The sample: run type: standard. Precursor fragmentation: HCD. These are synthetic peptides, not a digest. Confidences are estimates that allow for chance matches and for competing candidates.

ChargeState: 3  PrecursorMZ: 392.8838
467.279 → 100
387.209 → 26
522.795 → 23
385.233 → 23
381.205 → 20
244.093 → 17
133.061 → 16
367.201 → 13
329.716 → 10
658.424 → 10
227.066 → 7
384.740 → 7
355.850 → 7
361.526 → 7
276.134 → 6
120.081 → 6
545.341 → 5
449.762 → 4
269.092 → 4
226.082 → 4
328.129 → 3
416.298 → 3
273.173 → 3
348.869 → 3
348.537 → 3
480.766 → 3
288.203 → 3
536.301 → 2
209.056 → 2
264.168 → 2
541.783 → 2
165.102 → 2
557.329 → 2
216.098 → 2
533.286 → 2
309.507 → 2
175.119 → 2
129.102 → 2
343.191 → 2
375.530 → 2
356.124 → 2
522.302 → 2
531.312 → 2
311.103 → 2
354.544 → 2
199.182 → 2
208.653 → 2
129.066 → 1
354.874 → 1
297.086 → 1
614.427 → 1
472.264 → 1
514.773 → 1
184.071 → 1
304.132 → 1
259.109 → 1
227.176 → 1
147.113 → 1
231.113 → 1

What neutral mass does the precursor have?
It is 1175.630 Da, since (m/z − 1.00728) × 3 gives that value.

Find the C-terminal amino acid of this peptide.
Arginine, i.e. R.

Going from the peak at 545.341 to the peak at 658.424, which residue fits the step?
gap=113.083; residue=leucine or isoleucine (L/I); residue mass=113.084

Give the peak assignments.
y1 +R = 175.119 | y2 +L = 288.203 | y3 +K = 416.298 | y3^2 = 208.653 | y4 +E = 545.341 | y4^2 = 273.173 | y5 +L = 658.424 | y5^2 = 329.716 | y7^2 +FQ = 467.279 | y8^2 +Q = 531.312 | y8^3 = 354.544 | b2 +DQ = 244.093 | y4-H2O^2 = 264.168 | y6-H2O^2 = 384.740 | y6-NH3^2 = 385.233 | y8-H2O^2 = 522.302 | y8-NH3^2 = 522.795 | b2-H2O = 226.082 | b2-NH3 = 227.066 | a2 = 216.098 | parent-NH3^3 = 387.209 | QF internal = 276.134 | Imm-F = 120.081

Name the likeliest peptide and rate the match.
DQFQLEKLR
Posterior probability: 99%
Alternative assignments: none